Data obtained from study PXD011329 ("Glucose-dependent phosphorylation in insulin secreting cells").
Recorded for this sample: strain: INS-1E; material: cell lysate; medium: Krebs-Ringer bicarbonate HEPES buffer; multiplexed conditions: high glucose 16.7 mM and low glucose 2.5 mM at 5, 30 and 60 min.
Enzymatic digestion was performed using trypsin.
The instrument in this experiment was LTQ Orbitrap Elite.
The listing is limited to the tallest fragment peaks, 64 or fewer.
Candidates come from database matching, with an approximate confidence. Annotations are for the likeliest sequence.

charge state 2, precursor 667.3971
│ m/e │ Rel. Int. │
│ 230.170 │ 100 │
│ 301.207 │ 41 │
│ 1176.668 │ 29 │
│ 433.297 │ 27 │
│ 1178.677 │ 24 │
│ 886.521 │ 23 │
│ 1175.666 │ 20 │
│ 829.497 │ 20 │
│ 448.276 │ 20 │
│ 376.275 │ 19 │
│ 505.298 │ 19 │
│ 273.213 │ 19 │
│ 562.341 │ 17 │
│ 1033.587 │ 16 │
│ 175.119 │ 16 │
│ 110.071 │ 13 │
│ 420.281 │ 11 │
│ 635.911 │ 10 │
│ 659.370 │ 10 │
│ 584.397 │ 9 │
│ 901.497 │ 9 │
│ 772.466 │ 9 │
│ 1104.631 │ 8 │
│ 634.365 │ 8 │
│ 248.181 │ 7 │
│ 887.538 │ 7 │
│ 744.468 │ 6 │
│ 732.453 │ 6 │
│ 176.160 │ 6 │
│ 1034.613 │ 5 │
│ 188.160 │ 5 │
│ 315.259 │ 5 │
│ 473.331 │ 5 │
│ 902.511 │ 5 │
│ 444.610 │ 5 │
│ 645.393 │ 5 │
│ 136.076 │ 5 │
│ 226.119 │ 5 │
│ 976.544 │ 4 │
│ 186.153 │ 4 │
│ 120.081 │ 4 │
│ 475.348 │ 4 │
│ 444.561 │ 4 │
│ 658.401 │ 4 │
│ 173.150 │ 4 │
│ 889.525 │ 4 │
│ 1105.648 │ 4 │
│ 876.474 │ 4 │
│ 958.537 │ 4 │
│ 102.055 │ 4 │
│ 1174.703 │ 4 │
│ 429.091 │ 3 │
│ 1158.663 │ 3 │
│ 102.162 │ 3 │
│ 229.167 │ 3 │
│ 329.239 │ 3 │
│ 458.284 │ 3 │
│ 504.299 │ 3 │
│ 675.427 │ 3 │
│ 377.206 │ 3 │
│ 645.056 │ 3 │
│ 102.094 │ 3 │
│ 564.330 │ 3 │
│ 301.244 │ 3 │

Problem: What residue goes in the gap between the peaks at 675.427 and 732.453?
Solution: That is a gap of 57.026, so it matches glycine (G) (residue mass 57.021).

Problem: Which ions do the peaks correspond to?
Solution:
  102.055 imm. E
  120.081 imm. F
  230.170 whole tag
  273.213 a1
  301.207 b1
  376.275 y1
  420.281 a2
  433.297 y2
  448.276 b2
  505.298 b3
  562.341 y3
  659.370 b5
  675.427 y4
  732.453 y5
  829.497 y6
  886.521 y7
  901.497 b7
  1033.587 y8

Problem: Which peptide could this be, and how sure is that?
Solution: [TMT6plex]-AFGPGIEGK[TMT6plex] (very strong, 99%)

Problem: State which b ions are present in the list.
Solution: b1, b2, b3, b5 and b7.

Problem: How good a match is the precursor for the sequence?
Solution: Calc. m/z 667.3976, error -0.8 ppm.